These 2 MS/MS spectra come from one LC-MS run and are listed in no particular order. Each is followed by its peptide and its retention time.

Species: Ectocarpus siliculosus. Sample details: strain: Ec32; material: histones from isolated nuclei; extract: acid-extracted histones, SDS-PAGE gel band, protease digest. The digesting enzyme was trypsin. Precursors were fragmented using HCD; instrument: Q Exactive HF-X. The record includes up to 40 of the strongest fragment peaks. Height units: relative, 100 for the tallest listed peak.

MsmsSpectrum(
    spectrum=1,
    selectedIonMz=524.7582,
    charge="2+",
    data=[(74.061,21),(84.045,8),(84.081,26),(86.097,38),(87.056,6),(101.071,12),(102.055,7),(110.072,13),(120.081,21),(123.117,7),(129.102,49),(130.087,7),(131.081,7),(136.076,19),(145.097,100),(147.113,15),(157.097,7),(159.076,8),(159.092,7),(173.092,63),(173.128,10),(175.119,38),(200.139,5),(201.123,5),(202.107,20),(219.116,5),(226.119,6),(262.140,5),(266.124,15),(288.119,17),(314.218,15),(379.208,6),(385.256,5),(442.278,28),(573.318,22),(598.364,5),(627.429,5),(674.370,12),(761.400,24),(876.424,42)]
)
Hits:
- TADSTMGPLR (prob. 0.99)
What each peak is:
ion	m/z
y1	175.119
y3	385.256
y4	442.278
y5	573.318
y6	674.370
y7	761.400
y8	876.424
b2	173.092
b3	288.119
a1	74.061
a2	145.097
Imm-L/I	86.097
RT (min): 34.6

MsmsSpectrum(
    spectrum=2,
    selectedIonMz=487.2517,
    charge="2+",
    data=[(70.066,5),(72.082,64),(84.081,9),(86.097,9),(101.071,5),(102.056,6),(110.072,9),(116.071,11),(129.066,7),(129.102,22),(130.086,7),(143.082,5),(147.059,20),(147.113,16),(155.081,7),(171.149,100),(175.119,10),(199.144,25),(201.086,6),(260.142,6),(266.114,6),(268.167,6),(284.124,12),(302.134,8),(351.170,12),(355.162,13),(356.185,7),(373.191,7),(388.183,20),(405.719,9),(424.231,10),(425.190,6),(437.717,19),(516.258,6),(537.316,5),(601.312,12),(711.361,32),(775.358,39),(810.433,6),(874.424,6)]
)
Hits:
- VVC[+71.0371]IHGM[+15.9949]K (prob. 0.90)
What each peak is:
ion	m/z
y1	147.113
y3	351.170
y5	601.312
y6	775.358
y6^2	388.183
y7	874.424
y7^2	437.717
b2	199.144
b3	373.191
y1-H2O	129.102
y1-NH3	130.086
y4-CH4SO	424.231
y5-CH4SO	537.316
y6-CH4SO	711.361
y6-CH4SO^2	356.185
y7-CH4SO	810.433
y7-CH4SO^2	405.719
a2	171.149
Imm-V	72.082
Imm-K-NH3	84.081
Imm-L/I	86.097
Imm-H	110.072
RT (min): 20.6